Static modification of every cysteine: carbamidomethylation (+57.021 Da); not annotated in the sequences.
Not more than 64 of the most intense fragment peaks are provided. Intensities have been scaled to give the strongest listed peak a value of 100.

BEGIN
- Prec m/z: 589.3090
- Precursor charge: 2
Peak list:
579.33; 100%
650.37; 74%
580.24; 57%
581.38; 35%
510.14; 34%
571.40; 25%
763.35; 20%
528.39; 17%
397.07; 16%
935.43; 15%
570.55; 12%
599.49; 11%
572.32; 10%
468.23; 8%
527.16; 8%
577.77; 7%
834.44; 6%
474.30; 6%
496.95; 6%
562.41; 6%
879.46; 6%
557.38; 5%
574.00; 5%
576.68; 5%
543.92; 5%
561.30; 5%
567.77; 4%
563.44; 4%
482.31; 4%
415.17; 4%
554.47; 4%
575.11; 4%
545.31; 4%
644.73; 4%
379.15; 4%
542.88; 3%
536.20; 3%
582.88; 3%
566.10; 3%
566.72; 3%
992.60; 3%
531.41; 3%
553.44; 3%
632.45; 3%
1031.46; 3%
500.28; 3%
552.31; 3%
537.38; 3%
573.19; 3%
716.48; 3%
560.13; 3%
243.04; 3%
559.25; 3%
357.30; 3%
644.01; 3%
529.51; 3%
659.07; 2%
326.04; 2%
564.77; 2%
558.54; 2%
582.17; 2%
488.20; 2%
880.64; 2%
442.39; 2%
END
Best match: EITALAPSTM[+15.9949]K
Probability correct: 0.80
Other contenders: EITALAP[+15.9949]STMK (0.15)
The fragments leave the site open.
Measured neutral mass: 1176.603 Da
Explained peaks, taking the likeliest candidate:
579.33	y5
650.37	y6
571.40	a6
763.35	y7
528.39	b5
935.43	y9
599.49	b6
468.23	y9²⁺
834.44	y8
561.30	y5-H2O
482.31	y4
415.17	b4
632.45	y6-H2O
1031.46	b10
529.51	b5 isotope

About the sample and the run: Sample: Homo sapiens. The sample: strain: BT474; material: isolated integrin-associated adhesion complexes. Note that the instrument was LTQ FT. Fragment tolerance: 0.5 m/z.